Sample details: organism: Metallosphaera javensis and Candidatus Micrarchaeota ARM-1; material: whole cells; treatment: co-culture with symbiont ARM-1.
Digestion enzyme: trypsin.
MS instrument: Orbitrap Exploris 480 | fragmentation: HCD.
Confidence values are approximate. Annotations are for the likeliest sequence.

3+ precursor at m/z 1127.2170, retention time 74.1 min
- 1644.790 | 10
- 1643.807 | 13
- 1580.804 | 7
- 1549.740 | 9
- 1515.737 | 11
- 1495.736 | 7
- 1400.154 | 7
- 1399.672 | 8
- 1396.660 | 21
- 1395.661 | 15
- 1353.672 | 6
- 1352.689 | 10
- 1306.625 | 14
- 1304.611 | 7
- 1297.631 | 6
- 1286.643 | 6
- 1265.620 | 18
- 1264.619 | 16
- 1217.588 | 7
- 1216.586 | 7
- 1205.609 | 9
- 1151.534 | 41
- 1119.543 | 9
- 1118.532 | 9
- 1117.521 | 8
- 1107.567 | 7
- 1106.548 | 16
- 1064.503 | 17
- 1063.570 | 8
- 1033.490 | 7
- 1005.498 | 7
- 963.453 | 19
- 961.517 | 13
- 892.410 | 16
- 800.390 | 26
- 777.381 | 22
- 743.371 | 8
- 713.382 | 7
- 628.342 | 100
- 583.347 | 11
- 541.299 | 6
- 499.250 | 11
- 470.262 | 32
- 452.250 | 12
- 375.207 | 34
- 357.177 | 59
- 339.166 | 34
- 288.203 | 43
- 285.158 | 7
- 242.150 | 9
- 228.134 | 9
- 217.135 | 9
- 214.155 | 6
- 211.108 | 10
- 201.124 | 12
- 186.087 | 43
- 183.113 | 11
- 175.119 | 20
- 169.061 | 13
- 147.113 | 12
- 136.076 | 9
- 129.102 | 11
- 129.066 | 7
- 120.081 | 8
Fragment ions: F immonium (120.081) | int. GA (129.066) | Y immonium (136.076) | y1 (175.119) | a2 (201.124) | b2-H2O (211.108) | int. QI-CO (214.155) | int. VQ (228.134) | int. QI (242.150) | y2 (288.203) | b3-H2O (339.166) | b3 (357.177) | b4-H2O (452.250) | b4 (470.262) | b5 (583.347) | y5 (628.342) | y6 (743.371) | y7 (800.390) | y8 (963.453) | y9 (1064.503) | b21-NH3(2+) (1106.548) | y10 (1151.534) | y11 (1264.619) | y11 13C (1265.620) | y12 (1395.661) | y12 13C (1396.660)
First choice: EVQIIADPDVEKDFGTGAVMISTYGDPQDIR (0.90)
Formula: C147H231N37O52S
Calculated mass: 3378.6290 Da
Intensity explained: 58%
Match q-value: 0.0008
Order taken from the database: E1-Q3, A6-V19, P27-D29